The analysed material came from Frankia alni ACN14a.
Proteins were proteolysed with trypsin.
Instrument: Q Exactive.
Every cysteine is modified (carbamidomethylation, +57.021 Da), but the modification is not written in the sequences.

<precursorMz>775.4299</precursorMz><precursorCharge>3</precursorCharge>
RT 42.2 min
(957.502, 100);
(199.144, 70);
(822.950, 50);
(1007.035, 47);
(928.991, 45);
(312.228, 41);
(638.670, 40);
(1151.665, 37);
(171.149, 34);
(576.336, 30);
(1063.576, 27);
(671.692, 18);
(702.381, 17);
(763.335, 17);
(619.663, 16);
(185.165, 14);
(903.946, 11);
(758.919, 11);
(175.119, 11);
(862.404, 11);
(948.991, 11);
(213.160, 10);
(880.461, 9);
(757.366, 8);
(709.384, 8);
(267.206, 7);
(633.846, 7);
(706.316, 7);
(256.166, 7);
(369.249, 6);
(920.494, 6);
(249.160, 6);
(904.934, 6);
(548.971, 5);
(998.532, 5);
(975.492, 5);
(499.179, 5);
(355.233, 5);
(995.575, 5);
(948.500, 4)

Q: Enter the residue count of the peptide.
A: Residues: 23.

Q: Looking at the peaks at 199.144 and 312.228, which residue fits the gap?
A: Gap: 113.084 | Match: leucine or isoleucine (L/I) | Residue mass: 113.084

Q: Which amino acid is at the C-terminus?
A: Arginine, i.e. R.

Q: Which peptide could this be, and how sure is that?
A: VVIVGPDGALHDGPQTVLGRPAR
ID confidence: 99%

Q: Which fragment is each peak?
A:
a2: 171.149
y1: 175.119
internal-VI-28: 185.165
b2: 199.144
internal-VI: 213.160
b3: 312.228
internal-VIVG: 369.249
y11^2+: 576.336
y12^2+: 633.846
y20^3+: 671.692
y13^2+: 702.381
y21^3+: 709.384
y14^2+: 758.919
y16^2+: 822.950
y17^2+: 880.461
y18^2+: 928.991
y19-18^2+: 948.500
y19-17^2+: 948.991
y19^2+: 957.502
y20^2+: 1007.035
y21^2+: 1063.576
y11: 1151.665